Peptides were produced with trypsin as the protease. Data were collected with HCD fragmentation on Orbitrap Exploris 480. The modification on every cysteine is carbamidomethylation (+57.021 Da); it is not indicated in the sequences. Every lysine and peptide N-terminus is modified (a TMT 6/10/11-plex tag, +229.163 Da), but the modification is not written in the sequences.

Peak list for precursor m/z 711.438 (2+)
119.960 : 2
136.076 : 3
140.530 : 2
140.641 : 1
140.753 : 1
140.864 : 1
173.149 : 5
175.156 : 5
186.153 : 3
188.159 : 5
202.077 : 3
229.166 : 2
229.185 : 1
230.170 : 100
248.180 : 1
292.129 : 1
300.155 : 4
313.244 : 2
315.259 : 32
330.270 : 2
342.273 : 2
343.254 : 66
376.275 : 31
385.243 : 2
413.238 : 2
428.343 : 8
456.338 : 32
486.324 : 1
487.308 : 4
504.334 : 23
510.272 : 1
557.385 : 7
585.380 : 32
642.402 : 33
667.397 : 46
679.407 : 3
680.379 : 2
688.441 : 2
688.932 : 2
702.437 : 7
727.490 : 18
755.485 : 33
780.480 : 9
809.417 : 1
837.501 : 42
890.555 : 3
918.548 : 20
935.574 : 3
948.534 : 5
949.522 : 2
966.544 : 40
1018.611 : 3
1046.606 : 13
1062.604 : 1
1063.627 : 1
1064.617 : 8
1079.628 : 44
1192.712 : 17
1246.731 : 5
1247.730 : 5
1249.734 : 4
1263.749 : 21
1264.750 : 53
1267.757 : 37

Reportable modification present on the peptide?
Negative.

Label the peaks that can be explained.
376.275 = y1; 504.334 = y2; 667.397 = y3; 780.480 = y4; 837.501 = y5; 966.544 = y6; 1079.628 = y7; 343.254 = b1; 456.338 = b2; 585.380 = b3; 642.402 = b4; 755.485 = b5; 918.548 = b6; 1046.606 = b7; 486.324 = y2-H2O; 487.308 = y2-NH3; 948.534 = y6-H2O; 949.522 = y6-NH3; 1062.604 = y7-NH3; 315.259 = a1; 428.343 = a2; 557.385 = a3; 727.490 = a5; 890.555 = a6; 1018.611 = a7; 702.437 = precursor-H2O(2+); 292.129 = YQ internal; 300.155 = IEG internal; 413.238 = IEGI internal; 136.076 = immonium Y; 230.170 = tag ion

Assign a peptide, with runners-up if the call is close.
LIEGIYQK [0.90]

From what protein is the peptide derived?
Orotate phosphoribosyltransferase (pyrE, A0A1Z3W4F0, Chryseobacterium indologenes), residues 102 to 109 (shared; other genes: 2).